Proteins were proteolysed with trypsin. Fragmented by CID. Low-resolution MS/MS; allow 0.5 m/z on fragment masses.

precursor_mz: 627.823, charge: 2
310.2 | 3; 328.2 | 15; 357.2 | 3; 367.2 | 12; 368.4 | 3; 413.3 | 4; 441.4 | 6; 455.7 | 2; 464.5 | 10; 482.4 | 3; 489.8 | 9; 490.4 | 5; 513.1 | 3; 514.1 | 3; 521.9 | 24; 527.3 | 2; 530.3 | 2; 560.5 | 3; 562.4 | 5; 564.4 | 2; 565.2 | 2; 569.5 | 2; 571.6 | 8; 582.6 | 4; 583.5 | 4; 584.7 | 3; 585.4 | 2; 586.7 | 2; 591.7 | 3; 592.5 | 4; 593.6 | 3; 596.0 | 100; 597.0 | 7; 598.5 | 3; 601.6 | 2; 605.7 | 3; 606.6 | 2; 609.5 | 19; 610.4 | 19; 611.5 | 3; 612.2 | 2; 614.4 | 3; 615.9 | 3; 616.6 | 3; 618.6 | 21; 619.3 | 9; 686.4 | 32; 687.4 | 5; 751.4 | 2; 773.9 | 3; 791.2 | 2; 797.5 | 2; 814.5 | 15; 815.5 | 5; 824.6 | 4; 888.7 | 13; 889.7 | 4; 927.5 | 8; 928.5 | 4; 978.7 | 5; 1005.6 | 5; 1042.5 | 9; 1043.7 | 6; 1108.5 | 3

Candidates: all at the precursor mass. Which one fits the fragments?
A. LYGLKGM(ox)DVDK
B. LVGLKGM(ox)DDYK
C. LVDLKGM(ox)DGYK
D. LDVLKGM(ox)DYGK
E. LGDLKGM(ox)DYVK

C

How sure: 99%
Assignments: {"y(6)": 686.4, "y(9)++": 521.9, "precursor-H2O++": 618.6, "b(6)-NH3": 609.5, "y(7)": 814.5, "b(3)": 328.2, "b(8)": 888.7, "y(3)": 367.2, "y(9)": 1042.5, "y(8)": 927.5, "b(4)": 441.4, "y(6) isotope": 687.4, "y(7) isotope": 815.5, "b(8) isotope": 889.7, "a(4)": 413.3, "b(10)": 1108.5, "y(3) isotope": 368.4, "y(4)": 482.4, "b(5)": 569.5, "y(7)-NH3": 797.5}